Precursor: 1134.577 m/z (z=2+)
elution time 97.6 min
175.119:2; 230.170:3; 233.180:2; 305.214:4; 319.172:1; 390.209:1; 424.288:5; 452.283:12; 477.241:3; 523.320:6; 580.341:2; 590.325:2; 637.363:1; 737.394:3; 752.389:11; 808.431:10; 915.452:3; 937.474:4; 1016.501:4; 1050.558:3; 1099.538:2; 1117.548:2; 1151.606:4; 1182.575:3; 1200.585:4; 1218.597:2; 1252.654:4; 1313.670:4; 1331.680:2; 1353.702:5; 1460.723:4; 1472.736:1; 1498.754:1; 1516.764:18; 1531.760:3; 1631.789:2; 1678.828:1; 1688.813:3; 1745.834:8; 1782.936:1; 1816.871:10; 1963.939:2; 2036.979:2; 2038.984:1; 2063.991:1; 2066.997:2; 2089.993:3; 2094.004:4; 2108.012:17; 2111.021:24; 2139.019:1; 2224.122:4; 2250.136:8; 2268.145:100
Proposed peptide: (+304.21)-FAGGDYTTTLEAFISASGR, confident
PTMs: a TMTpro tag on the N-terminus; Elemental formula: C95[13C]7H155N23[15N]2O33; Matched intensity: 77%; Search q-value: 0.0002; Precursor neutral mass: 2267.139 Da; Residues the ladder does not order: S17-G18
What each peak is:
175.119:2 = y1; 230.170:3 = unassigned; 233.180:2 = unassigned; 305.214:4 = whole tag; 319.172:1 = y3; 390.209:1 = y4; 424.288:5 = a1; 452.283:12 = b1; 477.241:3 = y5; 523.320:6 = b2; 580.341:2 = b3; 590.325:2 = y6; 637.363:1 = b4; 737.394:3 = y7; 752.389:11 = b5; 808.431:10 = y8; 915.452:3 = b6; 937.474:4 = y9; 1016.501:4 = b7; 1050.558:3 = y10; 1099.538:2 = b8-H2O; 1117.548:2 = b8; 1151.606:4 = y11; 1182.575:3 = unassigned; 1200.585:4 = b9-H2O; 1218.597:2 = b9; 1252.654:4 = y12; 1313.670:4 = b10-H2O; 1331.680:2 = b10; 1353.702:5 = y13; 1460.723:4 = b11; 1472.736:1 = unassigned; 1498.754:1 = y14-H2O; 1516.764:18 = y14; 1531.760:3 = b12; 1631.789:2 = y15; 1678.828:1 = b13; 1688.813:3 = y16; 1745.834:8 = y17; 1782.936:1 = unassigned; 1816.871:10 = y18; 1963.939:2 = unassigned; 2036.979:2 = unassigned; 2038.984:1 = unassigned; 2063.991:1 = unassigned; 2066.997:2 = unassigned; 2089.993:3 = unassigned; 2094.004:4 = unassigned; 2108.012:17 = unassigned; 2111.021:24 = unassigned; 2139.019:1 = unassigned; 2224.122:4 = unassigned; 2250.136:8 = unassigned; 2268.145:100 = p

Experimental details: The material is from Rattus norvegicus. Sample details: material: hippocampus; time: aged (70 weeks old at start); tmt mix: ethanol gavage and water gavage rats; fraction: 10. The peptides result from digestion with trypsin. The measurements were made on Q Exactive HF.